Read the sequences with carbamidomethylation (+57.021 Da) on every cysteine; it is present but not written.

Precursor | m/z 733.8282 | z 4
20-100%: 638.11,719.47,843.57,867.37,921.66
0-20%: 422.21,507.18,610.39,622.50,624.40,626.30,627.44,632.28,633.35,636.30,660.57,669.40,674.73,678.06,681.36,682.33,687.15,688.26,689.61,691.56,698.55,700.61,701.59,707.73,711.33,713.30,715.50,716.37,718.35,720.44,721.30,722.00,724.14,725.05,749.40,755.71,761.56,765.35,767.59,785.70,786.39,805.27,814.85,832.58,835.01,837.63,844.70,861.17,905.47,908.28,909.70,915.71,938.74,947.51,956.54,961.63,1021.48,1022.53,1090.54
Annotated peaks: 633.35 b6, 638.11 y17³⁺, 767.59 y20³⁺, 805.27 y21³⁺, 867.37 y23³⁺, 921.66 y24³⁺, 956.54 y17²⁺, 1021.48 b9, 1022.53 b9 M+1
Assignment: AVYADLMKEPEDTDTQTDKDSSSTER
Certainty: secure
Elemental formula: C119H190N32O52S | Share of listed intensity explained: 32% | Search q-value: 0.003 | From protein: Beta-1,3-glucosyltransferase (CGI_10015286, K1PGU3) | Position in protein: 463-488 | Species: Magallana gigas

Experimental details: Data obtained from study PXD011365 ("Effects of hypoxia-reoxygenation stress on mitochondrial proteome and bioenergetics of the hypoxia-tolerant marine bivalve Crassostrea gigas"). Origin (species): Magallana gigas. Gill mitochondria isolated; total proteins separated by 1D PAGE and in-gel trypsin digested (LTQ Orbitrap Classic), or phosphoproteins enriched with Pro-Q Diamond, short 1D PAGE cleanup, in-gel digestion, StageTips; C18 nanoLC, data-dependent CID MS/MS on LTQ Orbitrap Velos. Sample details: material: gill mitochondria; extract: phosphoprotein-enriched mitochondrial proteins. Digest: trypsin. Expect fragment mass errors of up to 0.5 m/z.